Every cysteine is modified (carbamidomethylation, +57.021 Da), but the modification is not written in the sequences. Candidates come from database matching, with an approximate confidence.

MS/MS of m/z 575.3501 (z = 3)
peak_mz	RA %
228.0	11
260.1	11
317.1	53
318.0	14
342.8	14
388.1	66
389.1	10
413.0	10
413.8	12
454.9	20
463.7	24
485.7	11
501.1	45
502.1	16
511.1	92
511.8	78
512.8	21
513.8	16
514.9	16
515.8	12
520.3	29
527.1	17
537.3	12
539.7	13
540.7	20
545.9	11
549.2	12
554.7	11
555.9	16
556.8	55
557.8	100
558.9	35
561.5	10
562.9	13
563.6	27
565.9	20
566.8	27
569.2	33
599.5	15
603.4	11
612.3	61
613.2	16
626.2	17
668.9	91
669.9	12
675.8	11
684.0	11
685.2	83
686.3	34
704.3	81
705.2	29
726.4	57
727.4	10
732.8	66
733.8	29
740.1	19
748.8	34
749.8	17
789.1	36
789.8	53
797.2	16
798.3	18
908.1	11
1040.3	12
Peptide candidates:
* LNEGIVQATLLALAGLK - possible
* LNEGLVQATLLALAGLK - possible
Mass alone cannot separate the I and L versions.
Measured neutral mass: 1723.028 Da
Peak assignments under the best match: b10-H2O++ = 511.1, b13++ = 668.9, y7 = 685.2, b14++ = 704.3, y4 = 388.1, b15++ = 732.8, b12++ = 612.3, b16++ = 789.8, y3 = 317.1, y5 = 501.1, y7 iso1 = 686.3, y15++ = 748.8, p-H2O+++ = 569.2, b10++ = 520.3, b9++ = 463.7, y8 = 798.3, b5 = 527.1, b6 = 626.2, y5 iso1 = 502.1, y12++ = 599.5, b12-H2O++ = 603.4, y2 = 260.1, b2 = 228.0, y10++ = 485.7, b8++ = 413.0, y4 iso1 = 389.1

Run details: Peptides were produced with trypsin as the protease. The fragmentation method was CID. The fragment scans are low resolution (about ±0.5 m/z).